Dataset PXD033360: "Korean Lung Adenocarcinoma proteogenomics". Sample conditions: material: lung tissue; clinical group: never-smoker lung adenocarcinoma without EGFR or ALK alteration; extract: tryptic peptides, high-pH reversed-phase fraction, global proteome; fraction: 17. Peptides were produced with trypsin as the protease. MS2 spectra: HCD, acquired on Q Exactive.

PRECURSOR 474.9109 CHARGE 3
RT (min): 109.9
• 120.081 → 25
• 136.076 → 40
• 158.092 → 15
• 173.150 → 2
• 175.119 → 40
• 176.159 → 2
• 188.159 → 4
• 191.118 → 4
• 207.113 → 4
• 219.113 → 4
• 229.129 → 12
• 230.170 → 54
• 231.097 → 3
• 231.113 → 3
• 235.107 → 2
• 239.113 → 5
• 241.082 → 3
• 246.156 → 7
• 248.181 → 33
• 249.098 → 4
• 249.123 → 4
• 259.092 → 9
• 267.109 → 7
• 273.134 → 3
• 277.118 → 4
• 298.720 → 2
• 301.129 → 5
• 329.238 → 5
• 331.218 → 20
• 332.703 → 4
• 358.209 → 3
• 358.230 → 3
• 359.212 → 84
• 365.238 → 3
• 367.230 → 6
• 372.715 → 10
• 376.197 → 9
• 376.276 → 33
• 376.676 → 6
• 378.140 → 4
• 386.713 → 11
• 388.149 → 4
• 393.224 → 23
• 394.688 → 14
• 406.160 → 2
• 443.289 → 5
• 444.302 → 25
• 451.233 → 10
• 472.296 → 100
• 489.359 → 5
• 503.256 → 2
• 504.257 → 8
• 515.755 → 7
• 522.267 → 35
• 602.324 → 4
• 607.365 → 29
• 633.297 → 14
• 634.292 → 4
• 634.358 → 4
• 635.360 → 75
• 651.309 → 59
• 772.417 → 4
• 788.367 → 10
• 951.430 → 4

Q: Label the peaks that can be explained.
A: 175.119 -> y1+ +R; 246.156 -> y2+ +A; 393.224 -> y3+ +F; 522.267 -> y4+ +E; 651.309 -> y5+ +E; 788.367 -> y6+ +H; 394.688 -> y6++; 951.430 -> y7+ +Y; 359.212 -> b1+ +[+229.1629]-E; 472.296 -> b2+ +L; 635.360 -> b3+ +Y; 772.417 -> b4+ +H; 386.713 -> b4++; 451.233 -> b5++ +E; 515.755 -> b6++ +E; 158.092 -> y1-NH3+; 229.129 -> y2-NH3+; 376.197 -> y3-NH3+; 504.257 -> y4-H2O+; 633.297 -> y5-H2O+; 331.218 -> a1+; 444.302 -> a2+; 607.365 -> a3+; 191.118 -> internal FA-CO; 219.113 -> internal FA; 231.097 -> internal EE-CO; 239.113 -> internal HE-CO; 241.082 -> internal EE-H2O; 249.098 -> internal HE-H2O; 249.123 -> internal EF-CO; 259.092 -> internal EE; 267.109 -> internal HE; 273.134 -> internal YH-CO; 277.118 -> internal EF; 301.129 -> internal YH; 388.149 -> internal EEF-H2O; 406.160 -> internal EEF; 120.081 -> Imm-F; 136.076 -> Imm-Y; 230.170 -> cleaved tag

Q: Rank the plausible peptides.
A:
- [+229.1629]-ELYHEEFAR (confidence 0.99)

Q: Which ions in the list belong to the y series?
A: y1, y2, y3, y4, y5, y6 and y7.

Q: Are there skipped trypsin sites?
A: Zero missed sites.

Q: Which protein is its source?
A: Scinderin (SCIN, Q9Y6U3), residues 4 to 12.

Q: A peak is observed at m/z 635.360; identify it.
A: At m/z 635.360 the ion is b3+, which denotes the first 3 residues (ELY), charge 1+.